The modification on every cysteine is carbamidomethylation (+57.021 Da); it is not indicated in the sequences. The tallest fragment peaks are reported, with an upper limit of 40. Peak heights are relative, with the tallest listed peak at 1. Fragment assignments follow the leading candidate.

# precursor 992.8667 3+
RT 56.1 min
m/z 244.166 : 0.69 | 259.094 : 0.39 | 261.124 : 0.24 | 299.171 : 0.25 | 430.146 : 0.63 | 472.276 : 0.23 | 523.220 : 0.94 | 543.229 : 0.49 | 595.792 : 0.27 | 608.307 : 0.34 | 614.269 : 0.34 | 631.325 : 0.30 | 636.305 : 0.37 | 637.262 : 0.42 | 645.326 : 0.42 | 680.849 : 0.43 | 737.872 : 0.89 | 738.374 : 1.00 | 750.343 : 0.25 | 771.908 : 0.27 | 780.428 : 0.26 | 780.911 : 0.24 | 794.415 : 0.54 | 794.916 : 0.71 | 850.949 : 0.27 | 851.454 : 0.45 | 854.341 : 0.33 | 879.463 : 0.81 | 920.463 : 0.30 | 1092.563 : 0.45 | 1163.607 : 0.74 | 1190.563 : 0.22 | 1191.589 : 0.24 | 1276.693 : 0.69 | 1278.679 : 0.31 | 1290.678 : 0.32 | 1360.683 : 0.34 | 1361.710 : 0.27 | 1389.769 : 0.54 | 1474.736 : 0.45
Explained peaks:
- y2, 244.166
- y4, 472.276
- y7, 879.463
- y9, 1092.563
- y10, 1163.607
- y11, 1276.693
- y12, 1389.769
- b9, 1190.563
- b9++, 595.792
- b10++, 645.326
- b11, 1360.683
- b11++, 680.849
- b12, 1474.736
- b12++, 737.872
- b13++, 794.415
- b14++, 850.949
- y22-H2O++, 1290.678
- internal PY, 261.124
- internal ANI, 299.171
- internal PYFD, 523.220
- internal PYFDI, 636.305
- b12++ iso1, 738.374
- b13++ iso1, 794.916
- b14++ iso1, 851.454
Possible peptides: {"YSKDRIYTYVANILIAVNPYFDIPK": 0.90}
Modifications: none | Calculated monoisotopic mass: 2975.5797 Da | Error: -0.5 ppm | Intensity explained: 70% | Bonds covered: 11 of 24 | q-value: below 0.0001 | Source protein: Unconventional myosin-VI (MYO6, Q9UM54) | Residues: 81-105 | Species: Homo sapiens | Precursor neutral mass: 2975.578 Da

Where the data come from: Source species: Homo sapiens. Sample details: strain: HEK293T; material: cells; genotype: overexpression of GFP-USF2; treatment: GFP-Trap pull-down (bait GFP-USF2); extract: GFP-Trap eluate. Enzyme: trypsin. The mass spectrometer used was Orbitrap Exploris 240, with HCD as the fragmentation method.